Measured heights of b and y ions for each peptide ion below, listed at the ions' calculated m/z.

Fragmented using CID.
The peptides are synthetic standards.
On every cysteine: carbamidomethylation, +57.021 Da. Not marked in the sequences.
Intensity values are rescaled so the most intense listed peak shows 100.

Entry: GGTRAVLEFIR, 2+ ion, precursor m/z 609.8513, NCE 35
m/z:175.119 I:12 ann:y1, m/z:216.098 I:2 ann:b3,
m/z:222.122 I:1 ann:b5^2, m/z:288.203 I:8 ann:y2,
m/z:328.198 I:2 ann:b7^2, m/z:339.203 I:4 ann:y5^2,
m/z:372.199 I:16 ann:b4, m/z:424.255 I:9 ann:y7^2,
m/z:435.271 I:84 ann:y3, m/z:443.236 I:8 ann:b5,
m/z:466.253 I:9 ann:b9^2, m/z:502.306 I:16 ann:y8^2,
m/z:522.795 I:8 ann:b10^2, m/z:542.305 I:14 ann:b6,
m/z:552.830 I:20 ann:y9^2, m/z:564.314 I:34 ann:y4,
m/z:581.341 I:90 ann:y10^2, m/z:655.389 I:21 ann:b7,
m/z:677.398 I:52 ann:y5, m/z:776.466 I:35 ann:y6,
m/z:784.431 I:100 ann:b8, m/z:847.504 I:57 ann:y7,
m/z:931.500 I:50 ann:b9, m/z:1003.605 I:1 ann:y8,
m/z:1044.584 I:57 ann:b10, m/z:1104.652 I:1 ann:y9,
m/z:1161.674 I:1 ann:y10

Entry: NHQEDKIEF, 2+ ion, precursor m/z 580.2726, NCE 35
m/z:166.086 I:2 ann:y1, m/z:252.109 I:24 ann:b2,
m/z:295.129 I:6 ann:y2, m/z:326.171 I:1 ann:y5^2,
m/z:380.168 I:6 ann:b3, m/z:408.213 I:3 ann:y3,
m/z:433.212 I:15 ann:b7^2, m/z:454.722 I:1 ann:y7^2,
m/z:497.733 I:100 ann:b8^2, m/z:509.210 I:8 ann:b4,
m/z:523.251 I:18 ann:y8^2, m/z:536.308 I:7 ann:y4,
m/z:624.237 I:8 ann:b5, m/z:651.335 I:6 ann:y5,
m/z:752.332 I:13 ann:b6, m/z:780.377 I:7 ann:y6,
m/z:865.416 I:23 ann:b7, m/z:908.436 I:16 ann:y7,
m/z:994.459 I:5 ann:b8

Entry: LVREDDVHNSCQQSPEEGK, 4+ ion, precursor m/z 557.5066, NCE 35
m/z:167.092 I:1 ann:y3^2, m/z:185.134 I:1 ann:b3^2,
m/z:204.134 I:14 ann:y2, m/z:213.160 I:1 ann:b2,
m/z:231.613 I:1 ann:y4^2, m/z:280.140 I:29 ann:y5^2,
m/z:307.169 I:1 ann:b5^2, m/z:322.166 I:1 ann:b8^3,
m/z:323.656 I:14 ann:y6^2, m/z:333.177 I:12 ann:y3,
m/z:360.181 I:1 ann:b9^3, m/z:364.682 I:1 ann:b6^2,
m/z:369.261 I:1 ann:b3, m/z:387.685 I:7 ann:y7^2,
m/z:389.191 I:1 ann:b10^3, m/z:414.217 I:3 ann:b7^2,
m/z:442.535 I:5 ann:b11^3, m/z:451.714 I:5 ann:y8^2,
m/z:462.219 I:10 ann:y4, m/z:467.533 I:1 ann:y12^3,
m/z:482.746 I:11 ann:b8^2, m/z:485.221 I:84 ann:b12^3,
m/z:498.303 I:5 ann:b4, m/z:500.556 I:13 ann:y13^3,
m/z:531.730 I:2 ann:y9^2, m/z:538.899 I:3 ann:y14^3,
m/z:539.767 I:21 ann:b9^2, m/z:556.918 I:1 ann:b14^3,
m/z:559.272 I:4 ann:y5, m/z:575.246 I:2 ann:y10^2,
m/z:577.241 I:1 ann:y15^3, m/z:583.283 I:12 ann:b10^2,
m/z:589.269 I:2 ann:b15^3, m/z:613.330 I:5 ann:b5,
m/z:632.267 I:3 ann:y11^2, m/z:632.283 I:3 ann:b16^3,
m/z:646.304 I:100 ann:y6, m/z:663.299 I:66 ann:b11^2,
m/z:672.289 I:26 ann:y17^3, m/z:675.297 I:14 ann:b17^3,
m/z:694.305 I:4 ann:b18^3, m/z:700.797 I:1 ann:y12^2,
m/z:705.312 I:3 ann:y18^3, m/z:727.328 I:73 ann:b12^2,
m/z:728.357 I:85 ann:b6, m/z:750.331 I:1 ann:y13^2,
m/z:774.363 I:19 ann:y7, m/z:791.357 I:49 ann:b13^2,
m/z:827.426 I:11 ann:b7, m/z:834.873 I:27 ann:b14^2,
m/z:865.358 I:1 ann:y15^2, m/z:883.400 I:1 ann:b15^2,
m/z:902.421 I:1 ann:y8, m/z:947.921 I:1 ann:b16^2,
m/z:964.485 I:1 ann:b8, m/z:1062.452 I:1 ann:y9,
m/z:1078.528 I:1 ann:b9, m/z:1165.560 I:1 ann:b10,
m/z:1325.590 I:1 ann:b11

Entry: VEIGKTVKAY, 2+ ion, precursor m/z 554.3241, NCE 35
m/z:182.081 I:9 ann:y1, m/z:229.118 I:38 ann:b2,
m/z:253.118 I:17 ann:y2, m/z:264.163 I:1 ann:b5^2,
m/z:291.168 I:1 ann:y5^2, m/z:342.202 I:5 ann:b3,
m/z:355.216 I:3 ann:y6^2, m/z:364.221 I:1 ann:b7^2,
m/z:381.213 I:13 ann:y3, m/z:383.727 I:5 ann:y7^2,
m/z:399.224 I:3 ann:b4, m/z:428.269 I:4 ann:b8^2,
m/z:440.269 I:100 ann:y8^2, m/z:463.787 I:40 ann:b9^2,
m/z:480.282 I:5 ann:y4, m/z:504.790 I:15 ann:y9^2,
m/z:527.319 I:5 ann:b5, m/z:581.329 I:16 ann:y5,
m/z:628.366 I:9 ann:b6, m/z:709.424 I:12 ann:y6,
m/z:727.435 I:16 ann:b7, m/z:766.446 I:42 ann:y7,
m/z:855.530 I:18 ann:b8, m/z:879.530 I:42 ann:y8,
m/z:926.567 I:4 ann:b9, m/z:1008.572 I:2 ann:y9

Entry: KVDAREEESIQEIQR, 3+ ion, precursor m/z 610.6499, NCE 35
m/z:175.119 I:1 ann:y1, m/z:208.634 I:1 ann:y3^2,
m/z:228.171 I:1 ann:b2, m/z:273.156 I:1 ann:y4^2,
m/z:285.672 I:1 ann:b5^2, m/z:303.178 I:4 ann:y2,
m/z:337.185 I:2 ann:y5^2, m/z:343.198 I:4 ann:b3,
m/z:350.193 I:1 ann:b6^2, m/z:393.727 I:1 ann:y6^2,
m/z:414.714 I:2 ann:b7^2, m/z:416.262 I:11 ann:y3,
m/z:437.243 I:1 ann:y7^2, m/z:479.235 I:6 ann:b8^2,
m/z:501.764 I:1 ann:y8^2, m/z:522.751 I:5 ann:b9^2,
m/z:545.304 I:19 ann:y4, m/z:566.286 I:2 ann:y9^2,
m/z:570.336 I:9 ann:b5, m/z:579.293 I:14 ann:b10^2,
m/z:630.807 I:1 ann:y10^2, m/z:643.323 I:10 ann:b11^2,
m/z:673.363 I:36 ann:y5, m/z:699.378 I:5 ann:b6,
m/z:707.844 I:9 ann:b12^2, m/z:708.857 I:3 ann:y11^2,
m/z:744.376 I:56 ann:y12^2, m/z:764.386 I:4 ann:b13^2,
m/z:786.447 I:4 ann:y6, m/z:801.890 I:87 ann:y13^2,
m/z:828.415 I:6 ann:b14^2, m/z:828.421 I:6 ann:b7,
m/z:851.424 I:100 ann:y14^2, m/z:873.479 I:8 ann:y7,
m/z:957.464 I:2 ann:b8, m/z:1002.521 I:2 ann:y8,
m/z:1044.496 I:2 ann:b9, m/z:1131.564 I:1 ann:y9,
m/z:1157.580 I:3 ann:b10, m/z:1260.607 I:1 ann:y10,
m/z:1285.638 I:1 ann:b11, m/z:1414.681 I:1 ann:b12,
m/z:1527.765 I:1 ann:b13

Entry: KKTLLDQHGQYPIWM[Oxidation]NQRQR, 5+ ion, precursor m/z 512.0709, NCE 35
m/z:152.092 I:1 ann:y2^2, m/z:153.764 I:1 ann:y3^3,
m/z:157.781 I:1 ann:b4^3, m/z:175.119 I:2 ann:y1,
m/z:195.476 I:1 ann:b5^3, m/z:230.143 I:1 ann:y3^2,
m/z:234.465 I:1 ann:y5^3, m/z:236.168 I:1 ann:b4^2,
m/z:257.197 I:1 ann:b2, m/z:276.504 I:1 ann:b7^3,
m/z:283.477 I:1 ann:y6^3, m/z:292.710 I:2 ann:b5^2,
m/z:294.172 I:1 ann:y4^2, m/z:303.178 I:1 ann:y2,
m/z:322.191 I:1 ann:b8^3, m/z:341.198 I:4 ann:b9^3,
m/z:345.503 I:10 ann:y7^3, m/z:350.224 I:5 ann:b6^2,
m/z:351.194 I:3 ann:y5^2, m/z:358.245 I:1 ann:b3,
m/z:383.198 I:1 ann:y8^3, m/z:383.884 I:9 ann:b10^3,
m/z:414.253 I:1 ann:b7^2, m/z:415.549 I:59 ann:y9^3,
m/z:424.711 I:10 ann:y6^2, m/z:438.238 I:22 ann:b11^3,
m/z:459.279 I:5 ann:y3, m/z:470.589 I:14 ann:b12^3,
m/z:471.329 I:4 ann:b4, m/z:482.782 I:8 ann:b8^2,
m/z:512.589 I:1 ann:y11^3, m/z:517.751 I:42 ann:y7^2,
m/z:531.597 I:2 ann:y12^3, m/z:570.310 I:3 ann:b14^3,
m/z:574.293 I:38 ann:y8^2, m/z:575.322 I:31 ann:b10^2,
m/z:577.283 I:4 ann:y13^3, m/z:584.413 I:3 ann:b5,
m/z:587.337 I:2 ann:y4, m/z:619.322 I:5 ann:b15^3,
m/z:622.819 I:96 ann:y9^2, m/z:656.854 I:100 ann:b11^2,
m/z:657.337 I:100 ann:b16^3, m/z:658.311 I:27 ann:y15^3,
m/z:696.006 I:6 ann:y16^3, m/z:699.440 I:2 ann:b6,
m/z:701.380 I:1 ann:y5, m/z:704.351 I:13 ann:y10^2,
m/z:705.380 I:10 ann:b12^2, m/z:733.701 I:1 ann:y17^3,
m/z:761.922 I:7 ann:b13^2, m/z:767.383 I:3 ann:y18^3,
m/z:768.380 I:3 ann:y11^2, m/z:810.082 I:1 ann:y19^3,
m/z:827.499 I:1 ann:b7, m/z:848.416 I:1 ann:y6,
m/z:865.421 I:1 ann:y13^2, m/z:928.480 I:1 ann:b15^2,
m/z:929.450 I:1 ann:y14^2, m/z:964.557 I:1 ann:b8,
m/z:985.501 I:1 ann:b16^2, m/z:1021.579 I:1 ann:b9,
m/z:1049.531 I:1 ann:b17^2, m/z:1127.581 I:1 ann:b18^2